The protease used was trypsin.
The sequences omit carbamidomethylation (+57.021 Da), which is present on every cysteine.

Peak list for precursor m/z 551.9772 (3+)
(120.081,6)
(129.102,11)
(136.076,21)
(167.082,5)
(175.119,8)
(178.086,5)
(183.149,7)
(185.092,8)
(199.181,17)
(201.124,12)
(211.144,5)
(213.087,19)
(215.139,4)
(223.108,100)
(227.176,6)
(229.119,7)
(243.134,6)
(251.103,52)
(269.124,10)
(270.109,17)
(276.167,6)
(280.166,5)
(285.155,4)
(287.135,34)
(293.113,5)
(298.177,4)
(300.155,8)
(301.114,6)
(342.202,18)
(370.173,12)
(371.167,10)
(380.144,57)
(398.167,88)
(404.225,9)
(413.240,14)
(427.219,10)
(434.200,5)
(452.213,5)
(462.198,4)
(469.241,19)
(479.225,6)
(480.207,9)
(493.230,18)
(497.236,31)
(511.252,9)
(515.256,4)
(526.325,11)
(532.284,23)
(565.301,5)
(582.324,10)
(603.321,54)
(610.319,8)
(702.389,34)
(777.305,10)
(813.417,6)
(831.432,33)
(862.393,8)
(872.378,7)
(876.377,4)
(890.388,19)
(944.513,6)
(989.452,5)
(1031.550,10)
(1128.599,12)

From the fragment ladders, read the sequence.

The precursor at m/z 551.9772, charge 3+, has a neutral mass of 1652.910 Da.

y ions: C-terminus first, starting mass water plus a proton (19.018):
y1 175.119: +156.101 = R
y2 276.167: +101.048 = T
y3 404.225: +128.058 = Q
y4 532.284: +128.059 = Q
y5 603.321: +71.037 = A
y6 702.389: +99.068 = V
y7 831.432: +129.043 = E
y8 944.513: +113.081 = L/I
y9 1031.550: +87.037 = S
y10 1128.599: +97.049 = P
From the last y ion up to MH+: 525.32 = a stretch of undetermined residues

Take a proton (1.007) as the start and read the b series from the N-terminus:
b2 227.176: +226.169 = perhaps L/I + L/I
b3 342.202: +115.026 = D
b5 526.325: +184.123 = a gap, perhaps A + L/I

These singly charged ions give only part of the sequence: [gap 226.169]D[gap 184.123]PSLEVAQQTR. L = Leu or Ile.

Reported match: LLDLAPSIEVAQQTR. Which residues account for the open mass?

The gap of 226.169 is LL, calculated 226.168.
The gap of 184.123 is LA, calculated 184.121.
Calculated mass 1652.910 Da; observed 1652.910 Da.

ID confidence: near certain, 99%
Interpreted peaks: 175.119: y1, 199.181: a2, 227.176: b2, 276.167: y2, 280.166: int(PSI-H2O), 298.177: int(PSI), 300.155: int(DLA), 342.202: b3, 404.225: y3, 413.240: int(LDLA), 427.219: int(PSIE), 515.256: y4-NH3, 526.325: b5, 532.284: y4, 603.321: y5, 702.389: y6, 813.417: y7-H2O, 831.432: y7, 944.513: y8, 1031.550: y9, 1128.599: y10